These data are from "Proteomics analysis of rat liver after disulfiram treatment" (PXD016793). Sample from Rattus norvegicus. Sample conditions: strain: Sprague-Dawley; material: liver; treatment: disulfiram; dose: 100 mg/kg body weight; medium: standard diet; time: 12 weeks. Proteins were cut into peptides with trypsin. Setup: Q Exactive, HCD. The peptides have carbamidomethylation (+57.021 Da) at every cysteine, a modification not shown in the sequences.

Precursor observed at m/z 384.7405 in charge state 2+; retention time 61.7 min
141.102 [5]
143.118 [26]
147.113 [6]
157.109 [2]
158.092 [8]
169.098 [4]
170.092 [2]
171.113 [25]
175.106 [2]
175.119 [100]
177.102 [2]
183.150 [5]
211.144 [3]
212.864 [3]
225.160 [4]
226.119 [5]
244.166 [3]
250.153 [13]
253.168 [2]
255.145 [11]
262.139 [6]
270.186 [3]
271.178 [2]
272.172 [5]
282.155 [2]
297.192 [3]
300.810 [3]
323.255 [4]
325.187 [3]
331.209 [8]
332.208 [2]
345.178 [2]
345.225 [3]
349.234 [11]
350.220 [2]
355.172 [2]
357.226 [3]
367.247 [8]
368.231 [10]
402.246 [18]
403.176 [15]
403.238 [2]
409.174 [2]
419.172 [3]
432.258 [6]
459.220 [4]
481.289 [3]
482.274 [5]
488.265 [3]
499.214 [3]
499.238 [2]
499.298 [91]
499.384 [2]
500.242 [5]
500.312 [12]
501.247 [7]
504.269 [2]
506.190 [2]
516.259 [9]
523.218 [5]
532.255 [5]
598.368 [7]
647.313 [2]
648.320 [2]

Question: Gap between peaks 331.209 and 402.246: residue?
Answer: The spacing comes out at 71.037. That corresponds to alanine (A), residue mass 71.037.

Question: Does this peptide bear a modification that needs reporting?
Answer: Nope.

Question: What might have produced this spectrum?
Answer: GLVPAGVR - 95%

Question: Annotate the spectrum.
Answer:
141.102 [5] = PA-28 internal
143.118 [26] = a2
147.113 [6] = unknown
157.109 [2] = y1-18
158.092 [8] = y1-17
169.098 [4] = PA internal
170.092 [2] = unknown
171.113 [25] = b2
175.106 [2] = unknown
175.119 [100] = y1
177.102 [2] = unknown
183.150 [5] = unknown
211.144 [3] = unknown
212.864 [3] = unknown
225.160 [4] = unknown
226.119 [5] = PAG internal
244.166 [3] = unknown
250.153 [13] = y5^2
253.168 [2] = unknown
255.145 [11] = unknown
262.139 [6] = unknown
270.186 [3] = unknown
271.178 [2] = unknown
272.172 [5] = unknown
282.155 [2] = unknown
297.192 [3] = unknown
300.810 [3] = unknown
323.255 [4] = unknown
325.187 [3] = VPAG internal
331.209 [8] = y3
332.208 [2] = unknown
345.178 [2] = unknown
345.225 [3] = unknown
349.234 [11] = unknown
350.220 [2] = unknown
355.172 [2] = unknown
357.226 [3] = unknown
367.247 [8] = unknown
368.231 [10] = unknown
402.246 [18] = y4
403.176 [15] = unknown
403.238 [2] = unknown
409.174 [2] = unknown
419.172 [3] = unknown
432.258 [6] = unknown
459.220 [4] = unknown
481.289 [3] = unknown
482.274 [5] = y5-17
488.265 [3] = unknown
499.214 [3] = unknown
499.238 [2] = unknown
499.298 [91] = y5
499.384 [2] = unknown
500.242 [5] = unknown
500.312 [12] = unknown
501.247 [7] = unknown
504.269 [2] = unknown
506.190 [2] = unknown
516.259 [9] = unknown
523.218 [5] = unknown
532.255 [5] = unknown
598.368 [7] = y6
647.313 [2] = unknown
648.320 [2] = unknown
Probably co-isolated: MRDILNM[+15.9949]DK, 3+, precursor 384.52. Ions: y1 147.113, y2 262.139, b3 403.176, y3 409.174, b4 516.259, y4 523.218